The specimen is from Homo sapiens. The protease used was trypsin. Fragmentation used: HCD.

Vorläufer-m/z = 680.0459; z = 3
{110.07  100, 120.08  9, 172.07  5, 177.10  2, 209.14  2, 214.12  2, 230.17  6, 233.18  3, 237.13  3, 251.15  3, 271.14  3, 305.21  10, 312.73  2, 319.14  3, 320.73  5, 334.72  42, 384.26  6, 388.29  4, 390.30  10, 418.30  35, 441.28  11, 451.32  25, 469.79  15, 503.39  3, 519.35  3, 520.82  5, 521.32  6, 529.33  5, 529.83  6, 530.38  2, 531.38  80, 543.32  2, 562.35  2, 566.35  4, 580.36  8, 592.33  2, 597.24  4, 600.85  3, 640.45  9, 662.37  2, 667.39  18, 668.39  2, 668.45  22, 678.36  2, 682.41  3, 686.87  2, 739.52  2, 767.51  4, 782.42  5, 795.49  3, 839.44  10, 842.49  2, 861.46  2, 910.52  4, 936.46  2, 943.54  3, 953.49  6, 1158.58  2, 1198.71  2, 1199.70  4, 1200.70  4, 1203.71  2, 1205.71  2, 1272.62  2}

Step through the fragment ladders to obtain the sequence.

The 3+ precursor at m/z 680.0459 corresponds to a neutral mass of 2037.116 Da.

Take water plus a proton (19.018) as the start and read the y series from the C-terminus:
y1 451.32: +432.30 = K(+304.21)
y2 580.36: +129.04 = E
y3 667.39: +87.03 = S
y4 782.42: +115.03 = D
y5 839.44: +57.02 = G
y6 953.49: +114.05 = N
Last y ion to MH+: 1084.63 = a gap of unknown composition

b ladder (N-terminus first), start = proton (1.007):
b1 418.30: +417.29 = L/I with the terminal +304.21
b2 531.38: +113.08 = L/I
b4 767.51: +236.13 = a mass that would fit H + V

The complement of y 953.49 lies 318.13 from b 767.51: a gap of unknown composition

These singly charged ions give only part of the sequence: [TMTpro]-LL[236.13 Da][318.13 Da]NGDSEK[TMTpro]. Leu and Ile weigh the same, so both are written L.

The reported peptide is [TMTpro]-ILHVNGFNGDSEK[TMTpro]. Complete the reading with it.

Gap 236.13 -> HV (236.127)
Gap 318.13 -> NGF (318.133)
Whole peptide: calculated 2037.114 Da, measured 2037.116.

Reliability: 0.99
Assignments: 110.07 imm H; 531.38 b2; 334.72 b3(2+); 418.30 b1; 451.32 y1; 667.39 y3; 469.79 b6(2+); 441.28 b5(2+); 390.30 a1; 839.44 y5; 305.21 whole tag; 120.08 imm F; 640.45 a3; 580.36 y2; 384.26 b4(2+); 953.49 y6; 172.07 internal-NG; 782.42 y4; 767.51 b4; 251.15 internal-LH; 319.14 internal-NGF; 271.14 internal-VNG; 503.39 a2; 237.13 internal-HV; 209.14 internal-HV-CO; 936.46 y6-NH3; 543.32 b7(2+); 214.12 internal-VN; 562.35 y2-H2O; 739.52 a4